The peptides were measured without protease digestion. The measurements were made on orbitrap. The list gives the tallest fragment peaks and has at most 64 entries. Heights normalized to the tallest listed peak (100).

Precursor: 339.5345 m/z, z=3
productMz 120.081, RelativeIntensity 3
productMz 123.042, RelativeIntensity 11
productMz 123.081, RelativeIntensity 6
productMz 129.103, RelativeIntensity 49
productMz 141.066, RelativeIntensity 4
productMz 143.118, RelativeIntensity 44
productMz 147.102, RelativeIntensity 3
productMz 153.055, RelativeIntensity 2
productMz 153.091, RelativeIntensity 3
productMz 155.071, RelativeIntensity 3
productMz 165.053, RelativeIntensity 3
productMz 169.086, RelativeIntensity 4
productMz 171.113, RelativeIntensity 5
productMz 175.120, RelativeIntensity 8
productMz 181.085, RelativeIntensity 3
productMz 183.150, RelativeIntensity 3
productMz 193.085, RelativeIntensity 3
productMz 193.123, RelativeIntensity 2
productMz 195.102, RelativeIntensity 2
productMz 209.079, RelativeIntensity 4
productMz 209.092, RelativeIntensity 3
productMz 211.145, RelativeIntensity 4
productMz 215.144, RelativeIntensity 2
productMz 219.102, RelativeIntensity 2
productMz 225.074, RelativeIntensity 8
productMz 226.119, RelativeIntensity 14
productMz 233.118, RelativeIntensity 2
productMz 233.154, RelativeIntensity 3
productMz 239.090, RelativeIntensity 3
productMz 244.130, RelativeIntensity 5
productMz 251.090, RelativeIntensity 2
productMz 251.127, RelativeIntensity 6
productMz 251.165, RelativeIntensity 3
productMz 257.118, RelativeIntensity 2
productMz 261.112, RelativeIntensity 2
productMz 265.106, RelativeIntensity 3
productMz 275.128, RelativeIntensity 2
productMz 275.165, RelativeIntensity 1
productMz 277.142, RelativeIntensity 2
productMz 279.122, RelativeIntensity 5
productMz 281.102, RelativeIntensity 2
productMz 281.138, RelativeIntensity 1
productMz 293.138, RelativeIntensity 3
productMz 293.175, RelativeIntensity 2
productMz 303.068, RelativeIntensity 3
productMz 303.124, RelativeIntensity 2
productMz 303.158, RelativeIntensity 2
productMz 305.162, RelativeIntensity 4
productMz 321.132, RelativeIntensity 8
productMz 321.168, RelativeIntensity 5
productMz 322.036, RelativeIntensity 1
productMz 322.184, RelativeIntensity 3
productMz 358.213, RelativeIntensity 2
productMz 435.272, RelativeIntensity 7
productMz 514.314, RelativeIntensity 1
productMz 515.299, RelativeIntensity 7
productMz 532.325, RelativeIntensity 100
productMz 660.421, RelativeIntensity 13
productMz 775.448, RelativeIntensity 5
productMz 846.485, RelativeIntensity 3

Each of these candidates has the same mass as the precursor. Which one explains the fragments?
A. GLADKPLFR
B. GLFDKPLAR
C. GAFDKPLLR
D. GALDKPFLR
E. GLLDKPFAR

(A)

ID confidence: 0.99
Fragment ions:
175.120  y1
322.184  y2
435.272  y3
532.325  y4
660.421  y5
775.448  y6
846.485  y7
171.113  b2
305.162  y2-NH3
514.314  y4-H2O
515.299  y4-NH3
143.118  a2
183.150  internal PL-CO
211.145  internal PL
244.130  internal DK
358.213  internal PLF
120.081  immonium F